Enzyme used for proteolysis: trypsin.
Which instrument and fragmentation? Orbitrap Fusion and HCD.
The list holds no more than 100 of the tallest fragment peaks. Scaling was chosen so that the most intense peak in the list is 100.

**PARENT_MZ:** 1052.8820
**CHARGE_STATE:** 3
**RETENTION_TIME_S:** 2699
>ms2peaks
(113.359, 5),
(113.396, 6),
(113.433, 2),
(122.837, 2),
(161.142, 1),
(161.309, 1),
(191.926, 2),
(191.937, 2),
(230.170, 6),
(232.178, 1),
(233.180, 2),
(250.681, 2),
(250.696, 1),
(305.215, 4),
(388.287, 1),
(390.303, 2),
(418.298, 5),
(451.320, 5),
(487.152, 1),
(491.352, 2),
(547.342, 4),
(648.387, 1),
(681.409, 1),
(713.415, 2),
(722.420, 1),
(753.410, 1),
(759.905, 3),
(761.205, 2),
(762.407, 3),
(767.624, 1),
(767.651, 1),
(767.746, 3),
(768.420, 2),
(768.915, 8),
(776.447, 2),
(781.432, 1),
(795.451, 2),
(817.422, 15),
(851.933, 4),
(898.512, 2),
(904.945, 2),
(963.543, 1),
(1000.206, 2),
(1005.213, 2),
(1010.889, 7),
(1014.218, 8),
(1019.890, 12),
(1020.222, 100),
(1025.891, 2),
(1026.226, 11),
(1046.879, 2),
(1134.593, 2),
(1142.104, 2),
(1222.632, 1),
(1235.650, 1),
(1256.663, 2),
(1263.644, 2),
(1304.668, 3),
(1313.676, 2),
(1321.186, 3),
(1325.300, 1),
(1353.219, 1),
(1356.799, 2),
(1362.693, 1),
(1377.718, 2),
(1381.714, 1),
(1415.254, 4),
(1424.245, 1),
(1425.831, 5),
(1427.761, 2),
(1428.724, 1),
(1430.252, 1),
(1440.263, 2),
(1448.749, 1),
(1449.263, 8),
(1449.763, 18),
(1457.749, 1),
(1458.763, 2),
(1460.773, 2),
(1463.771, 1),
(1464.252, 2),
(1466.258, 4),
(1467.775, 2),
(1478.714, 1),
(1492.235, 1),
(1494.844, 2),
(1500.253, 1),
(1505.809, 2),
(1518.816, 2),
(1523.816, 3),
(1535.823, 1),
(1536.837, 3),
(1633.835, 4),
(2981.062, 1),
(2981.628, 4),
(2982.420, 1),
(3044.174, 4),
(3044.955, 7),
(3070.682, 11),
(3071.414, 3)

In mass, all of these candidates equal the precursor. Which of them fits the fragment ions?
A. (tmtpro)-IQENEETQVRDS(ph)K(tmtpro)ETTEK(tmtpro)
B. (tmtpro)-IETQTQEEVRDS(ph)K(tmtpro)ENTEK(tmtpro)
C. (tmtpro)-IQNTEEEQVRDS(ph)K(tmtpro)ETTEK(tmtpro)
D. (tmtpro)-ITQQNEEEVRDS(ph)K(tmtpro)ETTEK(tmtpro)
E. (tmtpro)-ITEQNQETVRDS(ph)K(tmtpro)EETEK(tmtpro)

Answer: B
Looking at matched b and y ions, we get 3 for A, 17 for B, 3 for C, 3 for D and 5 for E.

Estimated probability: 99%
Assigned peaks:
whole tag: 305.22
a1: 390.30
b1: 418.30
y1: 451.32
b2: 547.34
b3: 648.39
y3: 681.41
y7-H3PO4++: 713.42
b10++: 759.91
y7++: 762.41
b4: 776.45
y4: 795.45
b11++: 817.42
b12-H3PO4++: 851.93
y10-H3PO4++: 898.51
precursor-H3PO4+++: 1020.22
precursor-H2O+++: 1046.88
b7: 1134.59
y14-H3PO4++: 1142.10
a8: 1235.65
y16-H3PO4++: 1256.66
b8: 1263.64
b17-H3PO4++: 1304.67
y17-H3PO4++: 1321.19
y6: 1356.80
b9: 1362.69
y7-H3PO4: 1425.83
b10: 1518.82
y7: 1523.82
b11: 1633.84